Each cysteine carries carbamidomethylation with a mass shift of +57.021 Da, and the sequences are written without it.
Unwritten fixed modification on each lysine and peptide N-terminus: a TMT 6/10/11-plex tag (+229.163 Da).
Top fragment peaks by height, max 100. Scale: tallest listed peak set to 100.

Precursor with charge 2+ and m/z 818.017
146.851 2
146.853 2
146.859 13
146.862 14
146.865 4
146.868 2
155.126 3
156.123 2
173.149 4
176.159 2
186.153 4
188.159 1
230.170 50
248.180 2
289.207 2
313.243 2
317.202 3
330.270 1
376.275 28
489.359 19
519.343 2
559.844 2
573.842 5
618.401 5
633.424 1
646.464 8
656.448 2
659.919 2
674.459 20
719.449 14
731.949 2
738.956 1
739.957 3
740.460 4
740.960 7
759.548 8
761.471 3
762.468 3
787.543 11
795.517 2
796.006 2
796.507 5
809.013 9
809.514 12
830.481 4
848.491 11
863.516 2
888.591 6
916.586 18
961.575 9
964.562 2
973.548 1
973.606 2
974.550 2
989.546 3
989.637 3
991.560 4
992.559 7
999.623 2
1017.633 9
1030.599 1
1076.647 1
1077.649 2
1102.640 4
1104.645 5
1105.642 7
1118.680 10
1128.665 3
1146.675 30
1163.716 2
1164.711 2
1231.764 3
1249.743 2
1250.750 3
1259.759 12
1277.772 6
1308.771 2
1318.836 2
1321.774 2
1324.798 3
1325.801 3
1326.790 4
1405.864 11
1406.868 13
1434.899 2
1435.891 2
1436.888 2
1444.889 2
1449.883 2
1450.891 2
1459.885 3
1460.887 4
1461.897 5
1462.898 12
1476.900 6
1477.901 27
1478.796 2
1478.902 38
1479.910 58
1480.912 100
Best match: SKIETEIK - confident
PTMs: only the fixed ones
Chemical formula: C65[13C]12H134N13[15N]3O21
Cleavages seen: 7 of 7
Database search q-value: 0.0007
Protein: Calcyclin-binding protein (CACYBP, Q9HB71)
Residues: 34-41
Organism: Homo sapiens
Measured neutral mass: 1634.019 Da
Assigned peaks:
- whole tag, 230.170
- b6, 1146.675
- y1, 376.275
- b2, 674.459
- y2, 489.359
- b4, 916.586
- y4, 719.449
- p-H2O²⁺ isotope, 809.514
- b7, 1259.759
- y5, 848.491
- b3, 787.543
- a6, 1118.680
- y6, 961.575
- b5, 1017.633
- p-H2O²⁺, 809.013
- a2, 646.464
- a3, 759.548
- a4, 888.591
- b6²⁺, 573.842
- y3, 618.401
- y5-H2O, 830.481
- b1, 317.202
- a5, 989.637
- a7, 1231.764
- b6-H2O, 1128.665
- y7²⁺, 659.919
- y7, 1318.836
- b2-H2O, 656.448
- a1, 289.207
- b5-H2O, 999.623

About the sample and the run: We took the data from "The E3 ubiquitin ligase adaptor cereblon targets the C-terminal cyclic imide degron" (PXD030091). Organisms in this study: Homo sapiens and Bos taurus. Sample details: strain: MM.1S; material: cells. The sample was digested using trypsin. Peptides were fragmented with HCD and the spectra were recorded on Orbitrap Fusion Lumos.